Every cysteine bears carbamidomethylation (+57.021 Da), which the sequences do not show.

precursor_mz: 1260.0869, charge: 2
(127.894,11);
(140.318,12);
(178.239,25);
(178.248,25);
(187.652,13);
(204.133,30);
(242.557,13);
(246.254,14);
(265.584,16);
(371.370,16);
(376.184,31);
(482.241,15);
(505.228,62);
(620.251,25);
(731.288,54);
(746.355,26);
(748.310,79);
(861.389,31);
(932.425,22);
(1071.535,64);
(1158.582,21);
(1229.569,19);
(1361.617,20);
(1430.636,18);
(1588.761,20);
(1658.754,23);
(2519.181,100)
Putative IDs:
- [Gln->pyro-Glu]-QLAEPSHWDSLNSPLIQDEGDGK | highly likely, 90%
Modifications: cyclisation to pyroglutamate on the N-terminus; Intensity explained: 78%; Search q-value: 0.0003
Annotated peaks:
(127.894,11) ?;
(140.318,12) ?;
(178.239,25) ?;
(178.248,25) ?;
(187.652,13) ?;
(204.133,30) y(2);
(242.557,13) ?;
(246.254,14) ?;
(265.584,16) ?;
(371.370,16) ?;
(376.184,31) y(4);
(482.241,15) ?;
(505.228,62) y(5);
(620.251,25) y(6);
(731.288,54) y(7)-NH3;
(746.355,26) b(7);
(748.310,79) y(7);
(861.389,31) y(8);
(932.425,22) b(8);
(1071.535,64) y(10);
(1158.582,21) y(11);
(1229.569,19) b(11)-H2O;
(1361.617,20) b(12);
(1430.636,18) b(13)-H2O;
(1588.761,20) ?;
(1658.754,23) b(15);
(2519.181,100) precursor

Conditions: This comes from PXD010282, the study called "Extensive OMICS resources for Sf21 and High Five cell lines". Organisms in this study: Spodoptera frugiperda and Trichoplusia ni. The sample: strain: High Five; material: cells; extract: tryptic peptides, high pH reversed-phase prefractionated; method: MaxQuant Andromeda peak list, HCD FTMS. Digestion of the proteins employed trypsin. Charge deconvolution was applied to those fragments whose charge was readable.